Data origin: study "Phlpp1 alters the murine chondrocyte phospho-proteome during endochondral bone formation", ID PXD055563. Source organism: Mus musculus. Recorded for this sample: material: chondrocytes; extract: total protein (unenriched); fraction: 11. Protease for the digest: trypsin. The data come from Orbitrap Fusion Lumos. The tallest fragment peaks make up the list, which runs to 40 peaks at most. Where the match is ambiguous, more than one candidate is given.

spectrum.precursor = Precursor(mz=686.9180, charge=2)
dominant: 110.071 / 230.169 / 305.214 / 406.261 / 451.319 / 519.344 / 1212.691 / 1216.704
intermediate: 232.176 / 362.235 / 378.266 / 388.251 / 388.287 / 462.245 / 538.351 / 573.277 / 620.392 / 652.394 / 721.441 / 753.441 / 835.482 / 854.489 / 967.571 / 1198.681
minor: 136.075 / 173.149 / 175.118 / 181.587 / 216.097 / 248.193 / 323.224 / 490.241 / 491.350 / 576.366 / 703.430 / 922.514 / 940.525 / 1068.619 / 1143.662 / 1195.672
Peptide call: (+304.21)-TLTTNSK(+304.21)
How sure: 0.99
Modifications: a TMTpro tag on the N-terminus and a TMTpro tag on K7
Chemical formula: C47[13C]14H107N11[15N]4O19
Monoisotopic mass: 1371.8219 Da
Precursor mass error: -0.3 ppm
Neutral mass: 1371.821 Da
Order not fixed by the main ion series: none
Annotation: {"y1": 451.319, "y2": 538.351, "y3": 652.394, "y4": 753.441, "y5": 854.489, "y6": 967.571, "b1": 406.261, "b2": 519.344, "b3": 620.392, "b4": 721.441, "b5": 835.482, "b6": 922.514, "b4-H2O": 703.430, "a1": 378.266, "a2": 491.350, "internal TN": 216.097, "whole tag": 305.214}